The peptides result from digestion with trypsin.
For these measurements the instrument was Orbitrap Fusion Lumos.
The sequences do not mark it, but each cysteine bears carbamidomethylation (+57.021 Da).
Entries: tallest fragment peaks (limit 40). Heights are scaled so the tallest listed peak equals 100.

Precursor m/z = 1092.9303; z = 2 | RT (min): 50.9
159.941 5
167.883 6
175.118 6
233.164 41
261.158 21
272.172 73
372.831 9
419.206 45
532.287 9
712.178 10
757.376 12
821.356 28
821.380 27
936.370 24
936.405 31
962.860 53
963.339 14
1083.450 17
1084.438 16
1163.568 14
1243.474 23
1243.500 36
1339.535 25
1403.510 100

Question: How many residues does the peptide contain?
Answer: 17 residues long.

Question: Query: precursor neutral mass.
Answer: With 1.00728 as the proton mass, (m/z − 1.00728) × 2 = 2183.846 Da.

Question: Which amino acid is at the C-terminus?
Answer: Arginine, written R.

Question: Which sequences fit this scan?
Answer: FLTGDTM[Oxidation]CCFDCELM[Oxidation]PR
Estimated confidence: secure

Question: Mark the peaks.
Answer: 175.118 = y1, 233.164 = a2, 261.158 = b2, 272.172 = y2, 419.206 = y3, 532.287 = y4, 821.356 = y6, 936.405 = y7, 962.860 = y15++, 1083.450 = y8, 1243.500 = y9, 1403.510 = y10